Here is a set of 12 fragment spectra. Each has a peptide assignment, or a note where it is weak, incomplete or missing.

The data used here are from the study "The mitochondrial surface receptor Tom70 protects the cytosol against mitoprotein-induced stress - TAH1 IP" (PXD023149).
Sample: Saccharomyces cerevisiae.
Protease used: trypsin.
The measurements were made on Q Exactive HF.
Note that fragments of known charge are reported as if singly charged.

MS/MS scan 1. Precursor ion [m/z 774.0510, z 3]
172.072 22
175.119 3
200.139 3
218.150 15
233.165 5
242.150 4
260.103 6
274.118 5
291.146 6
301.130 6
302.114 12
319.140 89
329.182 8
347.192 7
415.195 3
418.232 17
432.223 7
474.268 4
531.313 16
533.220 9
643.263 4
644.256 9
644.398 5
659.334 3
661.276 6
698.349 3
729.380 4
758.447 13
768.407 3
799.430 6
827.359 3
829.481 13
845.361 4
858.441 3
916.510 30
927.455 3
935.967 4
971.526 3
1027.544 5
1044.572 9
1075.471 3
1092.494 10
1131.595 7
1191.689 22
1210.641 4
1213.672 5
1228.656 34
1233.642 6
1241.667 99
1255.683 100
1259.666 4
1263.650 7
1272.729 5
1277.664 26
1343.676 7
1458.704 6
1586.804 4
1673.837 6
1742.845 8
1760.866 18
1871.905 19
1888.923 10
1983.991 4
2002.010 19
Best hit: NGFIQSSKDDPSQSANLLAEAK (prob. 75%)
Fragment assignments: 319.14 is b3+, 1228.66 is y12+, 916.51 is y9+, 172.07 is b2+, 2002.01 is y19+, 1871.91 is y18-NH3+, 1760.87 is y17+, 418.23 is y4+, 531.31 is y5+, 218.15 is y2+, 829.48 is y8+, 758.45 is y7+, 302.11 is b3-NH3+, 1092.49 is b10+, 1888.92 is y18+, 1044.57 is y10+, 329.18 is y3-H2O+, 1742.85 is y17-H2O+, 432.22 is b4+, 1131.60 is y11+, 347.19 is y3+, 1343.68 is y13+, 1458.70 is y14+, 1673.84 is y16+, 291.15 is a3+, 301.13 is b3-H2O+, 1027.54 is y10-NH3+, 644.40 is y6+, 242.15 is internal IQ, 1983.99 is y19-H2O+, 1210.64 is y12-H2O+, 1586.80 is y15+, 935.97 is y18-H2O++, 200.14 is y2-H2O+, 415.20 is b4-NH3+, 1075.47 is b10-NH3+

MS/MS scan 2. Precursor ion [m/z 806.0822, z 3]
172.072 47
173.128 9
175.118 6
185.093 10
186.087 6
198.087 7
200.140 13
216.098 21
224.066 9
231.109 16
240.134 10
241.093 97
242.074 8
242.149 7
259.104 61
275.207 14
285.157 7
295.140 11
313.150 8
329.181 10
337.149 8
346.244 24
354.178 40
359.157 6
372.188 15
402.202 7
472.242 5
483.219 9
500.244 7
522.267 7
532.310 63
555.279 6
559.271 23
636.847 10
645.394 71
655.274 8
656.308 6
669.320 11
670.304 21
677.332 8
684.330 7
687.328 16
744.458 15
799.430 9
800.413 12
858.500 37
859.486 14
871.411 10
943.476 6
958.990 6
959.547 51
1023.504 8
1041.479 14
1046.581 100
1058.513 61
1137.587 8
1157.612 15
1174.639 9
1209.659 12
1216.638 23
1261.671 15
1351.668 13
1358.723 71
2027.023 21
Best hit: NGSIQSLKDDPSQSTNVLGEAKK (prob. 75%)
Fragment assignments: 1046.58 is y10+, 241.09 is b3-H2O+, 1358.72 is y13+, 645.39 is y6+, 532.31 is y5+, 259.10 is b3+, 1058.51 is b10+, 959.55 is y9+, 172.07 is b2+, 354.18 is b4-H2O+, 858.50 is y8+, 346.24 is y3+, 216.10 is internal QS, 2027.02 is y19-H2O+, 231.11 is a3+, 372.19 is b4+, 1261.67 is y12+, 744.46 is y7+, 1157.61 is y11-NH3+, 1041.48 is b10-NH3+, 275.21 is y2+, 200.14 is internal AK, 800.41 is precursor-NH3+++, 295.14 is internal PSQ-H2O, 329.18 is internal SIQ, 185.09 is internal PS, 1174.64 is y11+, 483.22 is b5-NH3+, 313.15 is internal PSQ, 242.07 is b3-NH3+, 242.15 is internal IQ, 198.09 is internal QS-H2O, 500.24 is b5+, 958.99 is y18++, 943.48 is b9+, 359.16 is internal KDD, 472.24 is b9++

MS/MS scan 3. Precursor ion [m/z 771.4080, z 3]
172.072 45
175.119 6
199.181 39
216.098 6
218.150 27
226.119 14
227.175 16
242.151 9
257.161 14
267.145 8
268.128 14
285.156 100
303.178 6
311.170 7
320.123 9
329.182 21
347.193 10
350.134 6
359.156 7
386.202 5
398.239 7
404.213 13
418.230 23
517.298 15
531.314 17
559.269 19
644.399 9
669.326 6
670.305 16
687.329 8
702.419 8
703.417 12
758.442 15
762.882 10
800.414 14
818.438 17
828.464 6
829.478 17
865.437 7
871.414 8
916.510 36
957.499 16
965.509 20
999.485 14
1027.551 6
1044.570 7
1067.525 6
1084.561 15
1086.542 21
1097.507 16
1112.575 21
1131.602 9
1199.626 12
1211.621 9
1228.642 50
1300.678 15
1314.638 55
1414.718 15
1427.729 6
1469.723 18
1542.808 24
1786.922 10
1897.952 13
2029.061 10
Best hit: NGLIQSLKDDPSQSANLLAEAK (prob. 75%)
Fragment assignments: 285.16 is b3+, 172.07 is b2+, 199.18 is internal LI-CO, 916.51 is y9+, 218.15 is y2+, 418.23 is y4+, 329.18 is y3-H2O+, 829.48 is y8+, 531.31 is y5+, 227.18 is internal LI, 758.44 is y7+, 1084.56 is b10+, 268.13 is b3-NH3+, 257.16 is a3+, 1897.95 is y18-NH3+, 1786.92 is y17+, 347.19 is y3+, 242.15 is internal IQ, 1211.62 is y12-NH3+, 1131.60 is y11+, 644.40 is y6+, 267.15 is b3-H2O+, 1044.57 is y10+, 359.16 is internal KDD, 398.24 is b4+, 216.10 is internal QS, 1027.55 is y10-NH3+, 386.20 is internal SANL

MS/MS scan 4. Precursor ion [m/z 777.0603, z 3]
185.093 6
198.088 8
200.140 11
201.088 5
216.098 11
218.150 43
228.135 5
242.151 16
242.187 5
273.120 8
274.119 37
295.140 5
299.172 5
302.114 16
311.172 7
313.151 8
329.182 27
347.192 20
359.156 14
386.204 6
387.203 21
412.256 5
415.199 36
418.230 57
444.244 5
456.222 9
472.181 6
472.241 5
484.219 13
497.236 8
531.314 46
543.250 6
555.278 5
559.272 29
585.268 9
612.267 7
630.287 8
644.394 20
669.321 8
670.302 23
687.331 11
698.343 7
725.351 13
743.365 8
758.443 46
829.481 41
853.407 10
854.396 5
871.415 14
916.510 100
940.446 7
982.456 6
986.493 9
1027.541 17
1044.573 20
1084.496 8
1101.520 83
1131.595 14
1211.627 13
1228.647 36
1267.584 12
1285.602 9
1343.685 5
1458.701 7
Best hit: N[-17.0265]GFIQSLKDDPSQSANLLAEAK (prob. 70%)
Fragment assignments: 916.51 is y9+, 1101.52 is b10+, 418.23 is y4+, 758.44 is y7+, 531.31 is y5+, 218.15 is y2+, 829.48 is y8+, 274.12 is a3+, 1228.65 is y12+, 415.20 is b4+, 329.18 is y3-H2O+, 387.20 is a4+, 347.19 is y3+, 1044.57 is y10+, 644.39 is y6+, 1027.54 is y10-NH3+, 242.15 is internal IQ, 302.11 is b3+, 359.16 is internal KDD, 1131.60 is y11+, 725.35 is b7-H2O+, 1211.63 is y12-NH3+, 1267.58 is b12-H2O+, 200.14 is y2-H2O+, 216.10 is internal QS, 1285.60 is b12+, 986.49 is b9+, 273.12 is internal SAN, 743.37 is b7+, 313.15 is internal PSQ, 198.09 is internal QS-H2O, 1084.50 is b10-NH3+, 630.29 is b6+, 612.27 is b6-H2O+, 698.34 is b13-H2O++, 1458.70 is y14+, 386.20 is internal SANL, 543.25 is b5+, 185.09 is internal PS, 1343.69 is y13+, 295.14 is internal PSQ-H2O, 444.24 is internal SLKD, 201.09 is internal AE, 299.17 is internal ANL, 472.24 is internal LKDD, 228.14 is internal NL, 242.19 is internal LK, 412.26 is internal ANLL

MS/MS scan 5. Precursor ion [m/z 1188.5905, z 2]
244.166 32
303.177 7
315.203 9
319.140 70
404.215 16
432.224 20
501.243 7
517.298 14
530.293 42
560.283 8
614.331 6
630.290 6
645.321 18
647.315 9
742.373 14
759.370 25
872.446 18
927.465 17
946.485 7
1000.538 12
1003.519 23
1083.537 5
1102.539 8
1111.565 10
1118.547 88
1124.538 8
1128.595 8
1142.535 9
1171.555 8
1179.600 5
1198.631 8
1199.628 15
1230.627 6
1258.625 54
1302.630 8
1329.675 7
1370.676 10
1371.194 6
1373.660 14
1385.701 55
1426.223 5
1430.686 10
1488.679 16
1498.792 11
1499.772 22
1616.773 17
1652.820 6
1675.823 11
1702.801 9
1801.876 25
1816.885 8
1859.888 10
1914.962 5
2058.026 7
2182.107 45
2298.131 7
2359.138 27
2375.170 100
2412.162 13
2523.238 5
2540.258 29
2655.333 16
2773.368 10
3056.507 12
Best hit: NGFIQSLKDDPSQST[+27.9949]NVLGEAK (prob. 55%) or NGFIQSLKDDPSQS[+27.9949]TNVLGEAK (prob. 30%)
The fragments leave the site open.
Protein: Immunoglobulin G-binding protein A (spa, P38507); Taxon: Staphylococcus aureus
Fragment assignments under the best match: 1118.55 is b10+, 319.14 is b3+, 1258.63 is y12+, 759.37 is b14++, 1003.52 is b9+, 432.22 is b4+, 1616.77 is y15+, 404.22 is y4+, 1488.68 is y14+, 517.30 is y5+, 1373.66 is y13+, 1859.89 is b17+, 1430.69 is b13+, 647.32 is b6+, 1816.89 is y17+, 560.28 is b5+, 1302.63 is b12+, 2058.03 is y19+, 946.49 is y9+, 630.29 is b6-NH3+

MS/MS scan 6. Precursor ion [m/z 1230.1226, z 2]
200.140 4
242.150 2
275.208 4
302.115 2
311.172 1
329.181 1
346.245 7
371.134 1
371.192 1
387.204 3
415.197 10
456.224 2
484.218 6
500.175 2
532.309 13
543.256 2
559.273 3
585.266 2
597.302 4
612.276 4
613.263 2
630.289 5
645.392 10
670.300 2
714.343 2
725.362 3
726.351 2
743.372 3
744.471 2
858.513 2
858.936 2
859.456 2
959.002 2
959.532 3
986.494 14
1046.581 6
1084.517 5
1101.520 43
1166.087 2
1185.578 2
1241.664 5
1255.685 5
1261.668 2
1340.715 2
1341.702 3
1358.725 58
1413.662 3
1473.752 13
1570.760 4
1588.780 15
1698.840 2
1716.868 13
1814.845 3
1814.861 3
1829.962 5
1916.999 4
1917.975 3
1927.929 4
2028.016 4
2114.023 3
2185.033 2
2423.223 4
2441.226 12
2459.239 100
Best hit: N[-17.0265]GFIQSLKDDPSQSTNVLGEAKK (prob. 70%)
Fragment assignments: 2459.24 is precursor+, 1358.73 is y13+, 1101.52 is b10+, 1588.78 is y15+, 986.49 is b9+, 1716.87 is y16+, 532.31 is y5+, 1473.75 is y14+, 645.39 is y6+, 415.20 is b4+, 346.25 is y3+, 1046.58 is y10+, 630.29 is b6+, 1084.52 is b21-NH3++, 1829.96 is y17+, 275.21 is y2+, 1917.00 is y18+, 1927.93 is b18+, 2028.02 is y19-NH3+, 612.28 is b6-H2O+, 1570.76 is y15-H2O+, 200.14 is internal AK, 1413.66 is b13+, 1814.86 is b17+, 743.37 is b7+, 725.36 is b7-H2O+, 387.20 is a4+, 2114.02 is b20+, 1341.70 is y13-NH3+, 959.00 is y18++, 858.94 is y16++, 242.15 is internal IQ, 858.51 is y8+, 1340.72 is y13-H2O+, 613.26 is b6-NH3+, 543.26 is b5+, 1261.67 is y12+, 2185.03 is b21+, 726.35 is b7-NH3+, 302.12 is b3+, 371.19 is internal LGEA, 311.17 is internal IQS-H2O, 329.18 is internal IQS

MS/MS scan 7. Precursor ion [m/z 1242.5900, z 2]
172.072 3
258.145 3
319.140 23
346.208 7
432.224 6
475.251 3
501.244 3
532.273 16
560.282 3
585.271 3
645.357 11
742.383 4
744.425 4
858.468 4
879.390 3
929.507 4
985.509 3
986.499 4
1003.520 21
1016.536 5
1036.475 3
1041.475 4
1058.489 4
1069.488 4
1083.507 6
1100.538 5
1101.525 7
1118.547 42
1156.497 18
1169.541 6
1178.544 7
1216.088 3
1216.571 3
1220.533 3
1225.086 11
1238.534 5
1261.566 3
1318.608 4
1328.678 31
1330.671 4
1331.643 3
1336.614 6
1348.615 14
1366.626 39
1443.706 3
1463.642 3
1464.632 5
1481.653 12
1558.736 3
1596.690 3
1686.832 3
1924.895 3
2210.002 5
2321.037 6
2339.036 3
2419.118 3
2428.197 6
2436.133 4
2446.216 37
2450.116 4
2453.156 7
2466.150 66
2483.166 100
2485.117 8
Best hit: NGFIQSLKDDPSQSANVLGEAQK plus a potassium ion in place of a proton (+37.956 Da), site not determined (prob. 90%)
Protein: Immunoglobulin G-binding protein A (spa, P38507); Taxon: Staphylococcus aureus
Fragment assignments: 1328.68 is y13+, 319.14 is b3+, 1003.52 is b9+, 1156.50 is b10+, 532.27 is y5+, 1481.65 is y14+, 645.36 is y6+, 346.21 is y3+, 1169.54 is b22++, 2321.04 is b22-NH3+, 432.22 is b4+, 1464.63 is y14-NH3+, 2210.00 is b21+, 1016.54 is y10+, 986.50 is b9-NH3+, 744.43 is y7+, 858.47 is y8+, 929.51 is y9+, 742.38 is b7-H2O+, 560.28 is b5+, 172.07 is b2+, 258.15 is y2-NH3+, 985.51 is b9-H2O+, 1596.69 is y15+, 475.25 is y4+, 1924.90 is y18+, 1463.64 is y14-H2O+

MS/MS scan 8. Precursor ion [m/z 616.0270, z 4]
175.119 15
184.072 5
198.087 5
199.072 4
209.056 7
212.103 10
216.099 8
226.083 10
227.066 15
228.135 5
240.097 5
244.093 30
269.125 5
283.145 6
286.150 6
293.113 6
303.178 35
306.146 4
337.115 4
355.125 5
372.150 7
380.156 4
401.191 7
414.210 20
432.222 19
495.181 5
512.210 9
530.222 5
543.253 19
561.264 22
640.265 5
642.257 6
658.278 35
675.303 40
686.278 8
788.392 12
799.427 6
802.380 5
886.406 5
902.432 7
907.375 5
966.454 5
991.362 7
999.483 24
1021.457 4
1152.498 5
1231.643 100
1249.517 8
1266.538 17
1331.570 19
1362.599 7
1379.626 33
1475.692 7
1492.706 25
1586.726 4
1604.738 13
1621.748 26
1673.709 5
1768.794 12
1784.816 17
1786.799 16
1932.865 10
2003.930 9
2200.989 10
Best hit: none found

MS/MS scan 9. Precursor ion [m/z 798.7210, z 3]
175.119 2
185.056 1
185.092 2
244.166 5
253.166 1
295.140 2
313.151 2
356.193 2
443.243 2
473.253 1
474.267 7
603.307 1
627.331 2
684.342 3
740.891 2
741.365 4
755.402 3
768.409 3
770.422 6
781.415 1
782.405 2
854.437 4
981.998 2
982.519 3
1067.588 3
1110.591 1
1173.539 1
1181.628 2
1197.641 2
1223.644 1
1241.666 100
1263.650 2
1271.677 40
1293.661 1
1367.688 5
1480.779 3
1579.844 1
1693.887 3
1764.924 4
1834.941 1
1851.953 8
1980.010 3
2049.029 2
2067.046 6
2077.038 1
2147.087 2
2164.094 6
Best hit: DDPSQSANVLGEAQKLND[-18.0106]SQAPK (prob. 55%) or DDPSQSANVLGEAQKLNDS[-18.0106]QAPK (prob. 30%)
The fragments leave the site open.
Protein: Immunoglobulin G-binding protein A (spa, P38507); Taxon: Staphylococcus aureus
Fragment assignments under the best match: 1851.95 is y18+, 2164.09 is y21+, 2067.05 is y20+, 244.17 is y2+, 1367.69 is y13+, 854.44 is y8+, 1764.92 is y17+, 1693.89 is y16+, 1980.01 is y19+, 1480.78 is y14+, 295.14 is internal PSQ-H2O, 313.15 is internal PSQ, 740.89 is y14++, 1181.63 is y11+, 2147.09 is y21-NH3+, 2049.03 is y20-H2O+, 982.00 is y19-NH3++, 1110.59 is y10+, 1834.94 is y18-NH3+, 781.42 is y15-H2O++, 1579.84 is y15+

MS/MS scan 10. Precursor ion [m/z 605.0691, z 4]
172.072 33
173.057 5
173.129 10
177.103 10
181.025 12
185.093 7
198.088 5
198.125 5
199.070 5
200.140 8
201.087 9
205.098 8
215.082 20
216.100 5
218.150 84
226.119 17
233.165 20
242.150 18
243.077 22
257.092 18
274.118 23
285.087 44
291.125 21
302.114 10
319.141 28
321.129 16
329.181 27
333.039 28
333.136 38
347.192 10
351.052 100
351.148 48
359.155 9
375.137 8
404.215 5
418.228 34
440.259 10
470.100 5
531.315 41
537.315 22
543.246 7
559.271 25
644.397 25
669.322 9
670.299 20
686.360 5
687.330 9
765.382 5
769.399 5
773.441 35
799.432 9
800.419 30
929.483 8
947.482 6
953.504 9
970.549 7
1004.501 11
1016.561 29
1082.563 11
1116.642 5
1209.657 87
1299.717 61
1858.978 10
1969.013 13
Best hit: NGFIQSLKDDPSVS[+27.9949]KEILAEAK (prob. 70%) or NGFIQSLKDDPSVSK[+27.9949]EILAEAK (prob. 10%) or NGFIQSLKDDPS[+27.9949]VSKEILAEAK (prob. 5%)
The fragments leave the site open.
Protein: Immunoglobulin G-binding protein A (spa, P38507); Taxon: Staphylococcus aureus
Fragment assignments under the best match: 218.15 is y2+, 1299.72 is y12+, 531.32 is y5+, 773.44 is y7+, 418.23 is y4+, 172.07 is b2+, 1016.56 is y9+, 319.14 is b3+, 329.18 is y3-H2O+, 644.40 is y6+, 1969.01 is y18-NH3+, 302.11 is b3-NH3+, 347.19 is y3+, 359.16 is internal KDD, 200.14 is y2-H2O+, 765.38 is y14++

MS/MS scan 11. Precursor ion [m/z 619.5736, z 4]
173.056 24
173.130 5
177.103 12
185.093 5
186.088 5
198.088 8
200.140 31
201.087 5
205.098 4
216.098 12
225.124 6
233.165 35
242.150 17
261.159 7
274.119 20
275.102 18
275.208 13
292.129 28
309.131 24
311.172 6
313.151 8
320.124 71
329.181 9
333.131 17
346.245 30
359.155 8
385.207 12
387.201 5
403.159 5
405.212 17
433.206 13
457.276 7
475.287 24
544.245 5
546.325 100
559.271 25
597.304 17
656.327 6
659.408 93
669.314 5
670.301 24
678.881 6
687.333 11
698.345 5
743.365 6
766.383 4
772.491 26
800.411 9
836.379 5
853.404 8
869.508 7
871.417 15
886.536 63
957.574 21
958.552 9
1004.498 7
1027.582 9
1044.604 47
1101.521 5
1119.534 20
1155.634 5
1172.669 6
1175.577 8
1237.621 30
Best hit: N[+0.9840]GFIQSLKDDPSQSANLLAEAKK (prob. 95%)
Chemical formula: C107H175N29O38; Calculated monoisotopic mass: 2474.2653 Da; Protein: Immunoglobulin G-binding protein A (spa, P38507); Taxon: Staphylococcus aureus
Fragment assignments: 546.33 is y5+, 659.41 is y6+, 320.12 is b3+, 886.54 is y8+, 1044.60 is y10+, 233.17 is internal FI-CO, 200.14 is internal AK, 346.25 is y3+, 292.13 is a3+, 772.49 is y7+, 475.29 is y4+, 173.06 is b2+, 957.57 is y9+, 1119.53 is b10+, 242.15 is internal IQ, 405.21 is a4+, 433.21 is b4+, 275.21 is y2+, 177.10 is internal GF-CO, 216.10 is internal QS, 385.21 is internal LAEA, 329.18 is internal IQS, 1027.58 is y10-NH3+, 198.09 is internal QS-H2O, 359.16 is internal KDD, 313.15 is internal PSQ, 1004.50 is b9+, 457.28 is y4-H2O+, 261.16 is internal FI, 869.51 is y8-NH3+, 743.37 is b7-H2O+, 311.17 is internal IQS-H2O, 678.88 is y13++, 1172.67 is y11+, 544.25 is b5-NH3+, 201.09 is internal AE, 186.09 is internal AN, 185.09 is internal PS, 1155.63 is y11-NH3+, 1101.52 is b10-H2O+, 205.10 is internal GF

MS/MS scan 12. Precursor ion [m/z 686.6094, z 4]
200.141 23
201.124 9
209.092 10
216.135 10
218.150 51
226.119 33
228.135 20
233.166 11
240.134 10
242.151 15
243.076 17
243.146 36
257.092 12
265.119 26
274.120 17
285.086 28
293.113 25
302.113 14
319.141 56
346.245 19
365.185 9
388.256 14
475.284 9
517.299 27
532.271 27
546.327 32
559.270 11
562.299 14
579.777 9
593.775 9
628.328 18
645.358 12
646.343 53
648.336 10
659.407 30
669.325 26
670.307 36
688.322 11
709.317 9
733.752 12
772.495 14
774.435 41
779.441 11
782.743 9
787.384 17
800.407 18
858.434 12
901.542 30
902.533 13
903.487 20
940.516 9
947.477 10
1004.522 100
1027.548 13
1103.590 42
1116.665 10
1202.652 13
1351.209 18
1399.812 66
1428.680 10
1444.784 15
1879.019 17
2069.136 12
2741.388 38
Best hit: INK[+43.0058]YESSPSHIELVVTEKEEAVAK (prob. 70%) or [+43.0058]-INKYESSPSHIELVVTEKEEAVAK (prob. 15%)
The fragments leave the site open.
Fragment assignments under the best match: 1004.52 is y9+, 646.34 is y6+, 218.15 is y2+, 1103.59 is y10+, 774.44 is y7+, 517.30 is y5+, 200.14 is a2+, 228.14 is b2+, 903.49 is y8+, 628.33 is y6-H2O+, 1879.02 is y17+, 1444.78 is y13+, 242.15 is internal AVA, 388.26 is y4+, 562.30 is b4+, 1202.65 is y11+, 779.44 is y14++, 1428.68 is b12+, 201.12 is y2-NH3+, 593.78 is b10++